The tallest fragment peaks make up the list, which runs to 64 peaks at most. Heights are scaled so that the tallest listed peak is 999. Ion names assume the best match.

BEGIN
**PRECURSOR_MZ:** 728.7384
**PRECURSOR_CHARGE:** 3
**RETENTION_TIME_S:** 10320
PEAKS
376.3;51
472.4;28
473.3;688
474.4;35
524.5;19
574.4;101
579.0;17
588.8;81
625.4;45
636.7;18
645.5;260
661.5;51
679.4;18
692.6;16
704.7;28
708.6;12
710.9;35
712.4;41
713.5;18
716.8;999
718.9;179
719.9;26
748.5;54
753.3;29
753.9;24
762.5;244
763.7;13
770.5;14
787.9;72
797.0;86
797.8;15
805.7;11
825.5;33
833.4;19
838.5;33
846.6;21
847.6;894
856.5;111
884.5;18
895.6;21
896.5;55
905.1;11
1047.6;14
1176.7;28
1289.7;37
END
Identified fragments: {"b13-H2O^2": 847.6, "y2": 473.3, "b9^2": 645.5, "b11^2": 762.5, "b10^2": 718.9, "b13^2": 856.5, "y3": 574.4, "b12-H2O^2": 797.0, "b8^2": 588.8, "y5": 748.5, "y1": 376.3, "y4": 661.5, "b9": 1289.7, "y2 iso1": 474.4, "b8": 1176.7, "y6": 895.6, "b6": 884.5, "b5": 770.5, "b7": 1047.6}
Peptide call: [+229.1629]-QLDIANYELFSSTPK[+229.1629] (prob. 99%)
Error: +2.5 ppm; Intensity explained: 64%; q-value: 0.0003; Protein: SUN domain-containing ossification factor (SUCO, Q9UBS9); Precursor neutral mass: 2183.193 Da; Residues whose order the peaks leave open: Q1-A5

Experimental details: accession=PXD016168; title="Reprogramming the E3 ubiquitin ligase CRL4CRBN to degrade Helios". The analysed material came from Homo sapiens. The study develops small-molecule molecular glues that reprogram the CRL4-CRBN E3 ligase to degrade the Treg transcription factor Helios. Global proteomics in Jurkat cells treated with DMSO (triplicate) or 1 µM of compound ALV1 or ALV2 for 4 hours assesses degradation selectivity, with all conditions multiplexed in one TMT 11-plex pool analysed as 24 fractions. Recorded for this sample: run type: fraction series; strain: Jurkat; material: cells; health: T-cell acute lymphoblastic leukemia cell line; time: 4 hours; tmt channels: vehicle (DMSO) x3, ALV1 1 µM, ALV2 1 µM; fraction: 9. The proteins had been digested by trypsin. Mass spectrometer Orbitrap Fusion Lumos, fragmentation CID. Low-resolution MS/MS; allow 0.5 m/z on fragment masses.